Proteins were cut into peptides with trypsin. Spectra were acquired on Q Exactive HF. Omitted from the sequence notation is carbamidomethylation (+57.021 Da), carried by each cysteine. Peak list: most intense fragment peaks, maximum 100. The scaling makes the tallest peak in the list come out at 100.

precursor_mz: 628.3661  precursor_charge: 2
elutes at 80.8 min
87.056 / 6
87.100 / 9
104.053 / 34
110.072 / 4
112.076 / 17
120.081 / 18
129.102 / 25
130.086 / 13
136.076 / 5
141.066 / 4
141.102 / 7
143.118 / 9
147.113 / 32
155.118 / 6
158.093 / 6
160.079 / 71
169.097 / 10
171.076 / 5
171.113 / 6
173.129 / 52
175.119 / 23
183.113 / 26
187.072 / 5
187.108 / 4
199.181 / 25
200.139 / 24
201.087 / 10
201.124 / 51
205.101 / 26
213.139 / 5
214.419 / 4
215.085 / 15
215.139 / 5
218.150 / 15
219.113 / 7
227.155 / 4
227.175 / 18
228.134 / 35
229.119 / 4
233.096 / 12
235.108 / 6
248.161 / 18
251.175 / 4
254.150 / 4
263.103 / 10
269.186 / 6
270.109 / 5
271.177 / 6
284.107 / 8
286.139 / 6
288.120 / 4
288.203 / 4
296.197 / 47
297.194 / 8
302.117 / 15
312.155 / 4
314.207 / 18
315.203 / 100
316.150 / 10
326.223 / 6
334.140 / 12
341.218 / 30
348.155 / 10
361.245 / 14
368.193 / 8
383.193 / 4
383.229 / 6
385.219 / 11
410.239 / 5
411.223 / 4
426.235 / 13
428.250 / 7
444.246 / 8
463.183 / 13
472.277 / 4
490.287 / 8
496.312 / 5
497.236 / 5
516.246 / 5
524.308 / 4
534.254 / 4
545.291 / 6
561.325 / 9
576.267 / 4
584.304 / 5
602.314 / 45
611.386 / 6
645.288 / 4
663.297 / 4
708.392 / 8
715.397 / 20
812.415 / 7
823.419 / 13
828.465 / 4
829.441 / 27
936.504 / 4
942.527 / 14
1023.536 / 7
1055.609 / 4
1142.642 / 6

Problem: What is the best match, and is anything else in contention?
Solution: ISLLNIGTEPAK
Est. probability: 99%

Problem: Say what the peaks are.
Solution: N immonium = 87.056, y1-H2O = 129.102, y1-NH3 = 130.086, y1 = 147.113, a2 = 173.129, b2-H2O = 183.113, y2-H2O = 200.139, b2 = 201.124, y2 = 218.150, internal GTE-H2O = 270.109, internal GTE = 288.120, b3-H2O = 296.197, y3-H2O = 297.194, b3 = 314.207, y3 = 315.203, internal LLN = 341.218, y4-H2O = 426.235, internal SLLN = 428.250, y4 = 444.246, b5-NH3 = 524.308, y5 = 545.291, y6-H2O = 584.304, y6 = 602.314, y7 = 715.397, y8-NH3 = 812.415, y8 = 829.441, y9 = 942.527, y10 = 1055.609, y11 = 1142.642

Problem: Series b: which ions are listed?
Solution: b2 and b3.

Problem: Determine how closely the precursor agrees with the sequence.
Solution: theoretical_mz=628.3665; error=-0.6 ppm.

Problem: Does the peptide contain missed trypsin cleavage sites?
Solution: No site was missed.

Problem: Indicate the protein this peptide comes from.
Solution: Phosphate acyltransferase (plsX, P65738), residues 170 to 181.